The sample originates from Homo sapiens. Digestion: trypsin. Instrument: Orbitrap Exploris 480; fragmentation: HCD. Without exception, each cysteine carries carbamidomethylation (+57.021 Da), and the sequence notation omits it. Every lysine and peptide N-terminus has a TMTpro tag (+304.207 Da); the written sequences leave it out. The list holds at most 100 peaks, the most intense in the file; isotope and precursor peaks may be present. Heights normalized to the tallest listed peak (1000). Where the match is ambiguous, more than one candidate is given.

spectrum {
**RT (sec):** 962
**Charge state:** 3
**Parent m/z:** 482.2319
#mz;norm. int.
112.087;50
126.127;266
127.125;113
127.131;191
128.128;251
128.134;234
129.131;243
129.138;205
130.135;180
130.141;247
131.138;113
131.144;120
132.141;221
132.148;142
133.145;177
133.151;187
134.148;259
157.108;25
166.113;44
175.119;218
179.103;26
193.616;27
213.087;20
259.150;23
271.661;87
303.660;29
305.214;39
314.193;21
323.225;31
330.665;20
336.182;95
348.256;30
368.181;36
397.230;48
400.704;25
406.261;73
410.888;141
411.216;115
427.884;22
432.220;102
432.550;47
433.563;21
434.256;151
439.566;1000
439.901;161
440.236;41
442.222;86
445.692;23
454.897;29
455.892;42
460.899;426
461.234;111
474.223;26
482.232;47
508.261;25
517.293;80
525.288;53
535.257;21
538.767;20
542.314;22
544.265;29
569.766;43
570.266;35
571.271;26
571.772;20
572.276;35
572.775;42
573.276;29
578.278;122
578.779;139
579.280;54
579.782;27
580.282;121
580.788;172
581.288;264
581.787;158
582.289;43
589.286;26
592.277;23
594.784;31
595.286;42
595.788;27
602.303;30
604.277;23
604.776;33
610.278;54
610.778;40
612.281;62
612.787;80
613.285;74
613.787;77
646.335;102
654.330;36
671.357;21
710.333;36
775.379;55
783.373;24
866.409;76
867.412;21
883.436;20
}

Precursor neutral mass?
Result 1443.674 Da; calc: (m/z − 1.00728) × 3.

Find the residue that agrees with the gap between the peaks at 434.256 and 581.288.
The residue mass of methionine (M) with oxidation is 147.035, which matches the gap of 147.032.

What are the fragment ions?
460.899 p-CH4SO 3+, 126.127 tag reporter, 581.288 b2, 134.148 tag reporter, 128.128 tag reporter, 130.141 tag reporter, 129.131 tag reporter, 128.134 tag reporter, 132.141 tag reporter, 175.119 y1, 129.138 tag reporter, 127.131 tag reporter, 133.151 tag reporter, 130.135 tag reporter, 133.145 tag reporter, 434.256 b1, 132.148 tag reporter, 131.144 tag reporter, 127.125 tag reporter, 131.138 tag reporter, 461.234 p-CH4SO 3+ iso1, 646.335 b3-CH4SO, 336.182 y5-CH4SO 2+, 271.661 y4-CH4SO 2+, 517.293 b2-CH4SO, 406.261 a1, 775.379 b4-CH4SO, 112.087 immonium R-NH3, 482.232 p 3+, 166.113 y2 2+, 582.289 b2 iso1, 305.214 intact tag, 368.181 y5 2+, 710.333 b3, 303.660 y4 2+, 589.286 y4-NH3, 157.108 y1-H2O, 542.314 y4-CH4SO, 314.193 y2-NH3, 671.357 y5-CH4SO

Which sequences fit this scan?
1. EM[Oxidation]EEQM[Oxidation]RR, 0.99

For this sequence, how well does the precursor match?
Using the theoretical m/z of 482.2330, one obtains an error of -2.2 ppm.

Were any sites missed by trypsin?
The enzyme failed to cut after R7, giving a count of 1.

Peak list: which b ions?
b1, b2 and b3.